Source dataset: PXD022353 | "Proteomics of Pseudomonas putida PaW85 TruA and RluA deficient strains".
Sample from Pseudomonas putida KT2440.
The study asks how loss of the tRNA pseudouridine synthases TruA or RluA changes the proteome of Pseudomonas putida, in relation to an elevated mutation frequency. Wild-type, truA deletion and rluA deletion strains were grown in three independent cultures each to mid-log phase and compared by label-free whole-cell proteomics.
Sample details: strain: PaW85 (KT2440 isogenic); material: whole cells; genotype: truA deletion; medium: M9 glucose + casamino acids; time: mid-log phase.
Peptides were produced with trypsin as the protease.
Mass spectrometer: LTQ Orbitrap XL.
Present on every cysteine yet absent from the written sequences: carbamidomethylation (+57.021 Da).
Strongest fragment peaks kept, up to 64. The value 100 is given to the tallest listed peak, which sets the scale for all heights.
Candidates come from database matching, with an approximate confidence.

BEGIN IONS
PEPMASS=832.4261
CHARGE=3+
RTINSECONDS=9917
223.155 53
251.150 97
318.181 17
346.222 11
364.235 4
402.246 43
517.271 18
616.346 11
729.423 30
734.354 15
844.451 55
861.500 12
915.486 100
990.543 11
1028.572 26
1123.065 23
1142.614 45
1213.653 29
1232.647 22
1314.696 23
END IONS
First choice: HLLSMKDNNQTANLADLVDAGVR
ID confidence: firm, 99%
Modifications: none | Monoisotopic mass: 2494.2598 Da | Matched intensity: 90% | Cleavages seen: 12 of 22 | From protein: Peptidase (ydcP, Q88H64) | Position in protein: 215-237 | Observed mass: 2494.256 Da | Order taken from the database: H1-L2, S4-Q10, A20-R23
Fragment matches: 223.155 (a2) | 251.150 (b2) | 346.222 (b3-18) | 364.235 (b3) | 402.246 (y4) | 517.271 (y5) | 616.346 (y6) | 729.423 (y7) | 734.354 (b13(2+)) | 844.451 (y8) | 915.486 (y9) | 1028.572 (y10) | 1123.065 (y21(2+)) | 1142.614 (y11) | 1213.653 (y12) | 1314.696 (y13)